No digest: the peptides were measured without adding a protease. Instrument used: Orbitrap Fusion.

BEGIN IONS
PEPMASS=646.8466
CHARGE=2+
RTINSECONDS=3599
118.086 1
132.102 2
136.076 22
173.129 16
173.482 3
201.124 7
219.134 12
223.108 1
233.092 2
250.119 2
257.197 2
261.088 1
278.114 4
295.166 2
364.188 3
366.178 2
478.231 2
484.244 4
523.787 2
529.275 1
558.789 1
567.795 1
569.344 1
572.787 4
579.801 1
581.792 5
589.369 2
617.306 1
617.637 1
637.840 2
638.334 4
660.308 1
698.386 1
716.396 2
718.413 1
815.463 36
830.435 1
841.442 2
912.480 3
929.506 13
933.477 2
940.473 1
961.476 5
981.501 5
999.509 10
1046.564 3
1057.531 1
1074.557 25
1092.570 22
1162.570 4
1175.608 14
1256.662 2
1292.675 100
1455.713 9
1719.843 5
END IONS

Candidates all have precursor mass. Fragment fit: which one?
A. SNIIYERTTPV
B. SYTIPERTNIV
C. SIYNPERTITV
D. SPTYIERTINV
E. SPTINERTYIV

(C)
A count of matched b and y ions gives 2 for A, 2 for B, 13 for C, 2 for D and 2 for E.

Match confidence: 0.99
Explained peaks: 118.086 y1; 136.076 immonium Y; 173.129 a2; 201.124 b2; 219.134 y2; 250.119 internal YN-CO; 278.114 internal YN; 364.188 b3; 478.231 b4; 529.275 b9-NH3^2+; 589.369 y5; 637.840 precursor-H2O^2+; 638.334 precursor-NH3^2+; 698.386 internal PERTIT; 718.413 y6; 815.463 y7; 912.480 y8-NH3; 929.506 y8; 933.477 a8; 961.476 b8; 1046.564 a9; 1057.531 b9-NH3; 1074.557 b9; 1092.570 y9; 1175.608 b10